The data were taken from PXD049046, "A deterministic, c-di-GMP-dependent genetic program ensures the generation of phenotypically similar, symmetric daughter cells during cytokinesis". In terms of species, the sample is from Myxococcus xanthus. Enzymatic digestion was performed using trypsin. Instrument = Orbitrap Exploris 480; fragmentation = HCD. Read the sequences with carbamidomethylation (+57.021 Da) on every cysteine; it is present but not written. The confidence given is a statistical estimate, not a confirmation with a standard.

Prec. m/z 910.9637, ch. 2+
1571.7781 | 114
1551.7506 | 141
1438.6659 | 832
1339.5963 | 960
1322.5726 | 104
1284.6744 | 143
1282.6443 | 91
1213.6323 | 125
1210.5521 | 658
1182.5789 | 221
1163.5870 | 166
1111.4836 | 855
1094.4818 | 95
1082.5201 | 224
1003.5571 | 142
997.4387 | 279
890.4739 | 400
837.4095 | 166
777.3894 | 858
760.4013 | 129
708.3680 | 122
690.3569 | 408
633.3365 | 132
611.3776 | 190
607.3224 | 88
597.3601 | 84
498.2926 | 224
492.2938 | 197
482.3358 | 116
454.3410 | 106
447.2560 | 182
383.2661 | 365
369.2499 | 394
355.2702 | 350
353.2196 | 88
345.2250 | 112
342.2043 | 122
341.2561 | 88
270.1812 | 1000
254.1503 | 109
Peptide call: IGVIVEVNCETDFVAR
Assignment confidence: 99%
Molecular formula: C79H129N21O26S
Precursor error: -0.5 ppm
Cleavages seen: 11 of 15
Protein match: Elongation factor Ts (tsf, Q1D1I0)
Protein positions: 71-86
Species: Myxococcus xanthus
Observed mass: 1819.913 Da
Order not shown by the fragments: I1-V3, V14-R16
Explained peaks: {"270.1812": "b3", "342.2043": "internal IVE", "345.2250": "y3", "355.2702": "a4", "369.2499": "internal GVIV", "383.2661": "b4", "454.3410": "a5", "482.3358": "b5", "492.2938": "y4", "607.3224": "y5", "611.3776": "b6", "690.3569": "y6-H2O", "708.3680": "y6", "837.4095": "y7", "997.4387": "y8", "1111.4836": "y9", "1210.5521": "y10", "1322.5726": "y11-NH3", "1339.5963": "y11", "1438.6659": "y12", "1551.7506": "y13"}